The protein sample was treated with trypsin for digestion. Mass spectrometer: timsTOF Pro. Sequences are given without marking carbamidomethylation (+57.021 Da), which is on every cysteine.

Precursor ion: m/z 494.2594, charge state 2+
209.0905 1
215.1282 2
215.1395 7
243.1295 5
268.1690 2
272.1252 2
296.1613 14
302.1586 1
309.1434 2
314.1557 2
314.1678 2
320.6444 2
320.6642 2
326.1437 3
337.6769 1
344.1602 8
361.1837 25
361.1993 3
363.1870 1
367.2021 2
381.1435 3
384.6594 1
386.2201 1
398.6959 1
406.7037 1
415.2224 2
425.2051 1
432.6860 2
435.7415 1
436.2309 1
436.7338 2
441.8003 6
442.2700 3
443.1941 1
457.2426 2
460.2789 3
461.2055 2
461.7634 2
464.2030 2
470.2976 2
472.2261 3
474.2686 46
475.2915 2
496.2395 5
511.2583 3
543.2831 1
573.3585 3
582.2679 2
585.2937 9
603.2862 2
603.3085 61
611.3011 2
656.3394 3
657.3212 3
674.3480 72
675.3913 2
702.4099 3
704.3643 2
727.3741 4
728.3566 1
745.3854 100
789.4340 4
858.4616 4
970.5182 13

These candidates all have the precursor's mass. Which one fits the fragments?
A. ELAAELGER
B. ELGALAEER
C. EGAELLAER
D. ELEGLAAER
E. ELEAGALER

The answer is A, ELAAELGER.

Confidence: very high
Fragment ions: [(215.1395, "a2"), (272.1252, "int(AAE)"), (296.1613, "b3-H2O"), (302.1586, "y5++"), (314.1678, "b3"), (337.6769, "y6++"), (344.1602, "y3-NH3"), (361.1837, "y3"), (367.2021, "b4-H2O"), (457.2426, "y4-NH3"), (474.2686, "y4"), (496.2395, "b5-H2O"), (585.2937, "y5-H2O"), (603.3085, "y5"), (656.3394, "y6-H2O"), (657.3212, "y6-NH3"), (674.3480, "y6"), (727.3741, "y7-H2O"), (728.3566, "y7-NH3"), (745.3854, "y7"), (858.4616, "y8")]